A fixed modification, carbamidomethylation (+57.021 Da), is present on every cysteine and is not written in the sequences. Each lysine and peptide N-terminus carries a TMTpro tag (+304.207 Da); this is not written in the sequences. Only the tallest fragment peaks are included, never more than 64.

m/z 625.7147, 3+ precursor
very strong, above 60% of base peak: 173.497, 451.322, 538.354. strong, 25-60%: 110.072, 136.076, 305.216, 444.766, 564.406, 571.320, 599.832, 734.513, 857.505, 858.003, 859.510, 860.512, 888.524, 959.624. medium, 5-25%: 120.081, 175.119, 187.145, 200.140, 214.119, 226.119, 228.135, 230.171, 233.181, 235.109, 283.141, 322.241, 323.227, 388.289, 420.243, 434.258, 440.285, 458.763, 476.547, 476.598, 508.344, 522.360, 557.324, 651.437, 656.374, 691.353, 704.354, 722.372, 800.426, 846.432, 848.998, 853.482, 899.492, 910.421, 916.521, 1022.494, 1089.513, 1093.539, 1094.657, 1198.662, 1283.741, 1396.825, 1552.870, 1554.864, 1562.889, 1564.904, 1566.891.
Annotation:
451.322  y1+ +K
564.406  y2+ +L
734.513  y4+ +GL
959.624  y6+ +PQ
420.243  b1+ +D
916.521  b6+
458.763  b6++
571.320  b8++ +PQ
1198.662  b9+ +G
599.832  b9++
656.374  b10++ +L
800.426  b5-NH3+
899.492  b6-NH3+
888.524  a6+
283.141  internal PQG
305.216  intact tag
Top hit: DRGPSVPQGLLK
Assignment confidence: very high
Modifications: only the fixed ones
Molecular formula: C71[13C]14H145N19[15N]4O23
Theoretical neutral mass: 1874.1235 Da
Bonds covered: 6 of 11
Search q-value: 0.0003
Organism: Mus musculus
Measured neutral mass: 1874.122 Da
Residues the ladder does not order: R2-V6, P7-Q8

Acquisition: Derived from Mus musculus. Proteins were subjected to digestion with trypsin. Setup: Orbitrap Fusion, HCD.